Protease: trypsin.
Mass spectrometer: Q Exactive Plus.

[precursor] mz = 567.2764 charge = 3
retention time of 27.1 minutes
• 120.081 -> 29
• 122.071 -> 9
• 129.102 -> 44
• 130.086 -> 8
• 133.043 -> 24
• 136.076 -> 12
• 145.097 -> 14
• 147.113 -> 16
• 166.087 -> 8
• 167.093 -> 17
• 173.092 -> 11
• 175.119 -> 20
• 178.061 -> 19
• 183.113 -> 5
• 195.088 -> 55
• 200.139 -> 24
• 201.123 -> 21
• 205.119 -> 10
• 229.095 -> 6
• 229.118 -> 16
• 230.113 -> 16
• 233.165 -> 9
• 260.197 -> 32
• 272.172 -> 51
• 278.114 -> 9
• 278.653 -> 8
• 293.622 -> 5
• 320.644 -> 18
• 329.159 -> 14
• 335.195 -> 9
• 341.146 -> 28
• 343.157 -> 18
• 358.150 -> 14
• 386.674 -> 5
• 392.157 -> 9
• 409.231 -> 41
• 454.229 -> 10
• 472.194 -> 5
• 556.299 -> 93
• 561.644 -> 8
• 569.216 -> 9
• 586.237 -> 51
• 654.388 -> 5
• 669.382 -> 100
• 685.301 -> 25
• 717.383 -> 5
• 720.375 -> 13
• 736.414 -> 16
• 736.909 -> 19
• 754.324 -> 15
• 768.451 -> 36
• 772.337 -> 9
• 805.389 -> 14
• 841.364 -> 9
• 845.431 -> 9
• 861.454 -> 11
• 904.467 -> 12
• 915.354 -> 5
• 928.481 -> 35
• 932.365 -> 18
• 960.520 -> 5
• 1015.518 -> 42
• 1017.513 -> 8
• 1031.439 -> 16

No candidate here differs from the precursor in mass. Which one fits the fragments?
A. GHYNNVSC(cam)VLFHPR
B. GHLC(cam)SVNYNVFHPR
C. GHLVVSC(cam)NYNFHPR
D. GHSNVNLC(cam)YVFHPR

The answer is A.

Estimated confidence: secure
Ion assignments: 120.081 is immonium F | 133.043 is immonium C(cam) | 136.076 is immonium Y | 167.093 is a2 | 175.119 is y1 | 195.088 is b2 | 205.119 is y3++ | 229.095 is NN internal | 272.172 is y2 | 278.114 is YN internal | 278.653 is y4++ | 293.622 is b5++ | 335.195 is y5++ | 343.157 is b6++ | 358.150 is b3 | 386.674 is b7++ | 392.157 is YNN internal | 409.231 is y3 | 472.194 is b4 | 556.299 is y4 | 569.216 is b5-NH3 | 586.237 is b5 | 669.382 is y5 | 685.301 is b6 | 754.324 is b7-H2O | 768.451 is y6 | 772.337 is b7 | 928.481 is y7 | 932.365 is b8 | 1015.518 is y8 | 1031.439 is b9